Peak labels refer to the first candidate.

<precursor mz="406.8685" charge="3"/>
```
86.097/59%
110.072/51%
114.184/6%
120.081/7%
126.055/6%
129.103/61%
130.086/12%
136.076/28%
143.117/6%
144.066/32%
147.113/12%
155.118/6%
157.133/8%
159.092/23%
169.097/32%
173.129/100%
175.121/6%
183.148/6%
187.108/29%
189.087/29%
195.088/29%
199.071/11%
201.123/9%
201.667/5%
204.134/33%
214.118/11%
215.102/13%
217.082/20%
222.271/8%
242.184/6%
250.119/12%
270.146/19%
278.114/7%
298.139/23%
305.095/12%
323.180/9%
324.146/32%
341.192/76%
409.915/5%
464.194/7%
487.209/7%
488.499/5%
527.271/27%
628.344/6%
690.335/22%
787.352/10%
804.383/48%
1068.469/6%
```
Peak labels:
- y1, 147.113
- y2, 204.134
- y3, 341.192
- y4, 527.271
- y5, 690.335
- y6, 804.383
- b2, 215.102
- y1-H2O, 129.103
- y1-NH3, 130.086
- y3-H2O, 323.180
- y6-NH3, 787.352
- b3-H2O, 298.139
- a2, 187.108
- int(TV-CO), 173.129
- int(DT-CO), 189.087
- int(HG), 195.088
- int(DT-H2O), 199.071
- int(TV), 201.123
- int(VN), 214.118
- int(DT), 217.082
- int(NY-CO), 250.119
- int(NY), 278.114
- int(WH), 324.146
- int(NYW), 464.194
- int(YWH), 487.209
- H immonium, 110.072
- Y immonium, 136.076
- W immonium, 159.092
Possible identities:
  VDTVNYWHGK | 99%
Molecular formula: C56H79N15O16 | Precursor mass error: +0.6 ppm | Explained intensity: 75% | Source protein: NADP-dependent oxidoreductase domain-containing protein (SMACR_09251, A0A8S8ZJJ8) | Protein positions: 363-372 | Order not shown by the fragments: V1-D2, T3-V4

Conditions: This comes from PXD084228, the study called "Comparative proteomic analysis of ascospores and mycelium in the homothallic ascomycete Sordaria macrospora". The biological material was derived from Sordaria macrospora. Experimental condition: genotype: wild type; medium: SWG medium. Digestion enzyme: trypsin. Spectra were acquired by HCD fragmentation; the instrument was Q Exactive HF.